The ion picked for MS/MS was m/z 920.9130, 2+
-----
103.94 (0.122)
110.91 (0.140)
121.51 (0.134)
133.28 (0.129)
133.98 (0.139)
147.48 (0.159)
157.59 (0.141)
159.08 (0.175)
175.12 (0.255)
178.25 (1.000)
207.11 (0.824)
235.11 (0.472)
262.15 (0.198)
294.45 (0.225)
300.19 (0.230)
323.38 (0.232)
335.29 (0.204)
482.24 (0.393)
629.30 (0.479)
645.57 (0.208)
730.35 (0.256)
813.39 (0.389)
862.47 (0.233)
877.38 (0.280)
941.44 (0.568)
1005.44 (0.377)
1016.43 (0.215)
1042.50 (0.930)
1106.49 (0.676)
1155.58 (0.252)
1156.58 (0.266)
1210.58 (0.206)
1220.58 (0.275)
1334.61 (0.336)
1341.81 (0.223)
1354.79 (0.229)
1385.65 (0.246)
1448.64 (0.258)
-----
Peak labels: [(175.12, "y1"), (262.15, "y2"), (482.24, "y4"), (629.30, "y5"), (730.35, "y6"), (877.38, "y7"), (1005.44, "y8"), (1106.49, "y9"), (1334.61, "y11"), (1448.64, "y12"), (235.11, "b2"), (813.39, "y7-CH4SO"), (941.44, "y8-CH4SO"), (1042.50, "y9-CH4SO"), (1155.58, "y10-CH4SO"), (207.11, "a2"), (1156.58, "y10-CH4SO M+1")]
Suggested sequence: SFGTNDLTQM(ox)TFGYSR (99%)
Mods: oxidation on M10
Monoisotopic mass: 1839.8098 Da
Backbone bonds with an ion: 11 of 15
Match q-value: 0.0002
Specificity: one end was not made by the enzyme

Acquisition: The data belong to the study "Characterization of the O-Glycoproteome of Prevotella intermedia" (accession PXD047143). The sample was obtained from Prevotella intermedia ATCC 25611 = DSM 20706. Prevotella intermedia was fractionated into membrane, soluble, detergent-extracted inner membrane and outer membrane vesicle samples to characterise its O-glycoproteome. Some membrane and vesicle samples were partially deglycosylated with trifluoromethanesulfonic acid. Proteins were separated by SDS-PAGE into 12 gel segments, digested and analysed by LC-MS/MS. Recorded for this sample: strain: ATCC 25611. Proteolysis was carried out with trypsin. Instrument for these spectra: Orbitrap Fusion Lumos.